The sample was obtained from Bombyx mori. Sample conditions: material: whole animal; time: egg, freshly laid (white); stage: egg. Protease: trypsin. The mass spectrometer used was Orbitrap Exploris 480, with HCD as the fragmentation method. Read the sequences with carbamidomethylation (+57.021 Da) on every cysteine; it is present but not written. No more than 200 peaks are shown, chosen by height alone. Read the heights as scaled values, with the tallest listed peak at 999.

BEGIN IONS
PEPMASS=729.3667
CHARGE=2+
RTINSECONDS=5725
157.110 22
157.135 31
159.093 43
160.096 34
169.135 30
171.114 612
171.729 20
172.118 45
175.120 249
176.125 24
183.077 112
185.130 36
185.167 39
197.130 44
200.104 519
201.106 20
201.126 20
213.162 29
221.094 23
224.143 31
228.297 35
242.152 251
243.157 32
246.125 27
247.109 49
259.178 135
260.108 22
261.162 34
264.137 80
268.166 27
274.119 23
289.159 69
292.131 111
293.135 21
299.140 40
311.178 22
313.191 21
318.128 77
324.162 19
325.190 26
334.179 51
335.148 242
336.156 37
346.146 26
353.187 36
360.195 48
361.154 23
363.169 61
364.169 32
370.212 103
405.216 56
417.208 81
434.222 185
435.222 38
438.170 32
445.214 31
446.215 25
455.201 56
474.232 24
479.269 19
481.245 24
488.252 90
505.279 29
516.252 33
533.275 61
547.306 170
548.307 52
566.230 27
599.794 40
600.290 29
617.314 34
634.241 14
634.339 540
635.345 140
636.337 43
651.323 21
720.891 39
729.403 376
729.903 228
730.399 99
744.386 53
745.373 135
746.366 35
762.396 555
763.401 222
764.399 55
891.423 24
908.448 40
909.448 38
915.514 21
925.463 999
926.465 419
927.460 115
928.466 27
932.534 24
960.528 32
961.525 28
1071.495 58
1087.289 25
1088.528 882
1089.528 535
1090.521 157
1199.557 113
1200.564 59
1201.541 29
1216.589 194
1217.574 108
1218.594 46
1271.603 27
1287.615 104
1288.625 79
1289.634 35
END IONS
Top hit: GLAQYYQSLVCR
ID confidence: 99%
Other candidates: none found
Modifications: only the fixed ones; Elemental formula: C64H100N18O19S; Monoisotopic mass: 1456.7133 Da; Precursor error: +3.8 ppm; Share of listed intensity explained: 74%; Bonds covered: 10 of 11; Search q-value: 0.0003; Taxon: Bombyx mori; Neutral mass: 1456.719 Da
Labelled peaks: 175.12 (y1); 335.15 (y2); 434.22 (y3); 547.31 (y4); 634.34 (y5); 762.40 (y6); 925.46 (y7); 1088.53 (y8); 1216.59 (y9); 1287.62 (y10); 171.11 (b2); 242.15 (b3); 370.21 (b4); 533.28 (b5); 157.11 (y1-H2O); 318.13 (y2-NH3); 617.31 (y5-NH3); 744.39 (y6-H2O); 745.37 (y6-NH3); 1071.50 (y8-NH3); 1199.56 (y9-NH3); 599.79 (y9-H2O++); 224.14 (b3-H2O); 353.19 (b4-NH3); 516.25 (b5-NH3); 505.28 (a5); 157.14 (int. LA-CO); 185.13 (int. LA); 185.17 (int. LV-CO); 200.10 (int. AQ); 201.13 (int. SL); 213.16 (int. LV); 260.11 (int. VC); 264.14 (int. QY-CO); 292.13 (int. QY); 313.19 (int. LAQ); 363.17 (int. AQY); 172.12 (b2 13C); 176.13 (y1 13C); 201.11 (int. AQ 13C); 243.16 (b3 13C); 293.14 (int. QY 13C); 364.17 (int. AQY 13C); 435.22 (y3 13C); 548.31 (y4 13C); 635.35 (y5 13C); 763.40 (y6 13C); 764.40 (y6 13C2); 926.47 (y7 13C); 1089.53 (y8 13C); 1200.56 (y9-NH3 13C); 1288.63 (y10 13C); 1289.63 (y10 13C2)